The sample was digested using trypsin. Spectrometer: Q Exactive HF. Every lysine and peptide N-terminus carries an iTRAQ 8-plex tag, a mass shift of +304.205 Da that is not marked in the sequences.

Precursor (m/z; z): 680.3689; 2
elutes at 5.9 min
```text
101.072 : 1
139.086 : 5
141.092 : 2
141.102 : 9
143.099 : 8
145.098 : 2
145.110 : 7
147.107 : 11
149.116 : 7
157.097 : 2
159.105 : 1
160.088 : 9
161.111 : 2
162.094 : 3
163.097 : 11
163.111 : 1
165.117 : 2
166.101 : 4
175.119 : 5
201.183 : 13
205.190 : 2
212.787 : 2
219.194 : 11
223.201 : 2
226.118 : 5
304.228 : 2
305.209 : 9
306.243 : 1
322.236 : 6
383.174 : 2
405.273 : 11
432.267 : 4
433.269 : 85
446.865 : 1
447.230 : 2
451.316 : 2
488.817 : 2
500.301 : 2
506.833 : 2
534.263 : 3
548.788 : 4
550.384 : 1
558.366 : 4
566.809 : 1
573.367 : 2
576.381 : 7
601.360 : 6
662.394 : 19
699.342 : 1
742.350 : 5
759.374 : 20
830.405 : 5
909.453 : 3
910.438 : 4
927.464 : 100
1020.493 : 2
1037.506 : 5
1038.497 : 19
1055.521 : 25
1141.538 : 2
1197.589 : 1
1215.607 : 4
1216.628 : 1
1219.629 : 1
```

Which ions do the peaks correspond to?
y9 at 927.464, b1 at 433.269, y7 at 759.374, a1 at 405.273, cleaved tag at 305.209, b3 at 601.360, y1 at 175.119, y8 at 830.405, y7-NH3 at 742.350, int. PQ at 226.118, y9-NH3 at 910.438, y5 at 534.263, y9-H2O at 909.453, a3 at 573.367, y4 at 447.230, Imm-Q at 101.072

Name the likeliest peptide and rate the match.
QPAPQSSQGR (0.99)